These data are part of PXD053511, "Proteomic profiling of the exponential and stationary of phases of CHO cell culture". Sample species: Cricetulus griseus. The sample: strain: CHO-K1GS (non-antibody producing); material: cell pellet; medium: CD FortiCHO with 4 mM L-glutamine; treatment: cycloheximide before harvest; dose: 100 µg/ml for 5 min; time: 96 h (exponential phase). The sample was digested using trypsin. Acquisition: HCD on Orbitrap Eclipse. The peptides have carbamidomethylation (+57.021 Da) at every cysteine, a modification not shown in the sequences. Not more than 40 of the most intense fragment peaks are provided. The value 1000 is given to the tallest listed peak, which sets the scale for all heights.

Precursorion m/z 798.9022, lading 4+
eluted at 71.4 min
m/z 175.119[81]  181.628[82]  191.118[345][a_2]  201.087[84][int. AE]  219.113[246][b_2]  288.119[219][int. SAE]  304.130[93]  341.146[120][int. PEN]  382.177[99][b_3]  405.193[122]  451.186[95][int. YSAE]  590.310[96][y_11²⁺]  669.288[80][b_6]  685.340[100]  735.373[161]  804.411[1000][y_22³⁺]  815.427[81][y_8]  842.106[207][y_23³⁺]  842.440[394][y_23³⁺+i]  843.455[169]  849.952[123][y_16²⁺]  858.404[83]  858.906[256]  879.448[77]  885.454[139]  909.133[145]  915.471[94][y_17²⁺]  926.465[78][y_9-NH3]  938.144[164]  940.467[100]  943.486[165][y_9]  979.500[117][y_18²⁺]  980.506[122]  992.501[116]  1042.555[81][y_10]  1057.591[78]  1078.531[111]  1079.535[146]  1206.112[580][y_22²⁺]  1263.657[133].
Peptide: AFYSAEIPENIQMHSPVVHVQANSPEGLK
Confidence in the match: probable
Formula: C142H218N38O44S
Theoretical neutral mass: 3191.5710 Da
Precursor mass error: +2.7 ppm
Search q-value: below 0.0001
Neutral mass: 3191.580 Da